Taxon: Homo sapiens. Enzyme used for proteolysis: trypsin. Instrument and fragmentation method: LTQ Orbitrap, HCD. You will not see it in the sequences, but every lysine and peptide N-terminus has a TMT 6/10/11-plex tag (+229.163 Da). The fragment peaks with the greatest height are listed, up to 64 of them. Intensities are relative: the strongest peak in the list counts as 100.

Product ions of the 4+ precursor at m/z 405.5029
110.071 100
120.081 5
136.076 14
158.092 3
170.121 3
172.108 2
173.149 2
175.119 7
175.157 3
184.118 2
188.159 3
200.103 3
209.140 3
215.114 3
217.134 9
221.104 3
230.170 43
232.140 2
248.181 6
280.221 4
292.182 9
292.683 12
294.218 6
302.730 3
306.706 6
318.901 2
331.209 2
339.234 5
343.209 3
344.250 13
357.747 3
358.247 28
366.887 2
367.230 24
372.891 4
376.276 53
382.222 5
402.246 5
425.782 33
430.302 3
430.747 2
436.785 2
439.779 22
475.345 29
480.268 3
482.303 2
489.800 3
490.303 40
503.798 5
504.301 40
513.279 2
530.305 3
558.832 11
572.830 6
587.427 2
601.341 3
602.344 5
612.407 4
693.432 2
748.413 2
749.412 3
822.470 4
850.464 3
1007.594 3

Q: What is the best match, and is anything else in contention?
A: {"KQYEHVK": "99%"}

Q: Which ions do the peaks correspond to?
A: y1 at 376.276, y2 at 475.345, y3 at 612.407, y3++ at 306.706, b1 at 587.427, b1++ at 294.218, b2++ at 358.247, b3++ at 439.779, b4 at 1007.594, b4++ at 504.301, b5++ at 572.830, b5+++ at 382.222, imm. H at 110.071, imm. Y at 136.076, whole tag at 230.170